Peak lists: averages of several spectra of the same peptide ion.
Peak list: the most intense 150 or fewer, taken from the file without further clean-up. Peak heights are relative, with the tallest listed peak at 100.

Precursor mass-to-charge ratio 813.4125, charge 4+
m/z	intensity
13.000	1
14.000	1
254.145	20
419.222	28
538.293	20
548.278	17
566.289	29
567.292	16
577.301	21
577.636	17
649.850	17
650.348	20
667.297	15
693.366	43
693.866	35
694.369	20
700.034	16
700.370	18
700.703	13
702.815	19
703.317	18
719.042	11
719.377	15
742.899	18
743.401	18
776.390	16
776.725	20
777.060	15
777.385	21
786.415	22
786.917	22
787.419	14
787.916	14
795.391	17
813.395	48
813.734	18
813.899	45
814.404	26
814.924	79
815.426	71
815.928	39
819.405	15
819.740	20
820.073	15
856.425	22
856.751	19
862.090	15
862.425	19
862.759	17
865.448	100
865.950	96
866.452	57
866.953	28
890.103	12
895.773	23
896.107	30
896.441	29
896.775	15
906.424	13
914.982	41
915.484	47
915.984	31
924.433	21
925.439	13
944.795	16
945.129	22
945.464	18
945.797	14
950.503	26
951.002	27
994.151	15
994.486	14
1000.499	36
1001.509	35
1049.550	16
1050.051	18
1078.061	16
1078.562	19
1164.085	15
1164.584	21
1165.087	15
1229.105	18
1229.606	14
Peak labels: y9 (1000.499), y12²⁺ (649.850), y13²⁺ (693.366), y14²⁺ (742.899), y15²⁺ (786.415), y17²⁺ (865.448), y17³⁺ (577.301), y18²⁺ (914.982), y19²⁺ (950.503), y21²⁺ (1049.550), y21³⁺ (700.034), y22²⁺ (1078.061), y22³⁺ (719.042), y24²⁺ (1164.085), y24³⁺ (776.390), y25³⁺ (819.405), y26³⁺ (862.090), y27³⁺ (895.773), y28³⁺ (944.795), b4 (419.222), b5 (566.289), b7 (795.391), b8 (924.433), b3-H2O (254.145), b5-H2O (548.278), b8-H2O (906.424), a5 (538.293), a8 (896.441), p⁴⁺ (813.395), b5+i (567.292), y17³⁺+i (577.636), y12²⁺+i (650.348), y13²⁺+i (693.866), y13²⁺+2i (694.369), y21³⁺+i (700.370), y21³⁺+2i (700.703), y22³⁺+i (719.377), y14²⁺+i (743.401), y24³⁺+i (776.725), y24³⁺+2i (777.060), y24³⁺+3i (777.385), y15²⁺+i (786.917), y15²⁺+2i (787.419), y15²⁺+3i (787.916), y25³⁺+i (819.740), y25³⁺+2i (820.073), y26³⁺+i (862.425), y26³⁺+2i (862.759), y17²⁺+i (865.950), y17²⁺+2i (866.452), y17²⁺+3i (866.953), y27³⁺+i (896.107), y18²⁺+i (915.484), y18²⁺+2i (915.984), b8+i (925.439), y28³⁺+i (945.129), y28³⁺+2i (945.464), y28³⁺+3i (945.797), y19²⁺+i (951.002), y9+i (1001.509), y21²⁺+i (1050.051), y22²⁺+i (1078.562), y24²⁺+i (1164.584), y24²⁺+2i (1165.087)
Peptide matches:
* GTIFFTQEGDGPTAVTGSVSGLKPGLHGFHVH 0.90
Modified residues: none | Formula: C147H220N40O44 | Calculated mass: 3249.6207 Da | Intensity explained: 77% | Organism: Zea mays

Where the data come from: The sample analysed here came from Zea mays. How were the ions fragmented? By CID.